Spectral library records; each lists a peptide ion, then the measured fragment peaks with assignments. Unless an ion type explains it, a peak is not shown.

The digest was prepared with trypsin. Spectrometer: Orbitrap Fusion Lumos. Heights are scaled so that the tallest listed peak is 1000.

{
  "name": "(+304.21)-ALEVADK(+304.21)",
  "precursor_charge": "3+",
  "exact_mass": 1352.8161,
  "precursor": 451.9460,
  "ions": [[187.07, 18, "internal-AD"], [283.68, 21, "y2++"], [305.21, 61, "tag ion"], [348.26, 26, "a1"], [376.25, 252, "b1"], [461.34, 28, "a2"], [489.34, 365, "b2"], [548.33, 17, "y2-H2O"], [566.35, 418, "y2"], [590.38, 104, "a3"], [618.38, 1000, "b3"], [637.38, 250, "y3"], [689.45, 20, "a4"], [717.45, 145, "b4"], [736.45, 16, "y4"]]
}
Confidence: 98%

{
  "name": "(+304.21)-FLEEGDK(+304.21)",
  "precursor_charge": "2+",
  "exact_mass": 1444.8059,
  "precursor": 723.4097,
  "ions": [[305.21, 377, "tag ion"], [424.29, 340, "a1"], [451.32, 1000, "y1"], [452.28, 884, "b1"], [537.37, 60, "a2"], [565.37, 426, "b2"], [566.35, 145, "y2"], [623.37, 478, "y3"], [694.41, 426, "b3"], [714.41, 162, "precursor-H2O++"], [734.40, 66, "y4-H2O"], [752.41, 369, "y4"], [795.46, 103, "a4"], [823.45, 420, "b4"], [863.44, 51, "y5-H2O"], [880.46, 134, "b5"], [881.45, 327, "y5"], [994.54, 442, "y6"], [995.50, 626, "b6"]]
}
Confidence: 99%

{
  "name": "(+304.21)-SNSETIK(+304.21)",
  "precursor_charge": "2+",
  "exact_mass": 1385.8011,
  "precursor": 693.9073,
  "ions": [[305.21, 190, "tag ion"], [392.25, 268, "b1"], [451.32, 1000, "y1"], [478.29, 67, "a2"], [506.29, 135, "b2"], [564.40, 272, "y2"], [565.33, 72, "a3"], [593.32, 194, "b3"], [665.45, 497, "y3"], [684.90, 248, "precursor-H2O++"], [704.35, 58, "b4-H2O"], [722.36, 533, "b4"], [794.50, 175, "y4"], [795.42, 80, "a5"], [805.40, 121, "b5-H2O"], [823.41, 699, "b5"], [881.53, 223, "y5"], [908.50, 108, "a6"], [918.48, 175, "b6-H2O"], [936.49, 629, "b6"], [995.57, 148, "y6"]]
}
Confidence: 99%

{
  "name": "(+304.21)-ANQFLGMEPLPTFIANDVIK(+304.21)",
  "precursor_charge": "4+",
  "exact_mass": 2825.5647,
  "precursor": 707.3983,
  "ions": [[120.08, 339, "imm F"], [211.14, 67, "internal-PL"], [261.09, 66, "internal-ME"], [301.11, 44, "internal-AND"], [305.21, 79, "tag ion"], [318.18, 71, "internal-FLG"], [328.16, 159, "internal-PTF-H2O"], [346.17, 230, "internal-PTF"], [376.25, 157, "b1"], [409.24, 85, "internal-PLPT"], [451.32, 837, "y1"], [459.26, 80, "internal-LPTF"], [490.29, 173, "b2"], [530.29, 54, "internal-PTFIA"], [564.40, 927, "y2"], [590.36, 69, "a3"], [618.35, 1000, "b3"], [663.47, 258, "y3"], [669.39, 85, "internal-PLPTFI"], [711.42, 61, "y10++"], [737.42, 77, "a4"], [765.42, 482, "b4"], [778.50, 84, "y4"], [878.50, 165, "b5"], [892.54, 122, "y5"], [935.53, 370, "b6"], [963.58, 229, "y6"], [1066.57, 53, "b7"], [1067.57, 61, "b7 iso1"], [1076.66, 61, "y7"], [1195.61, 150, "b8"]]
}
Confidence: 99%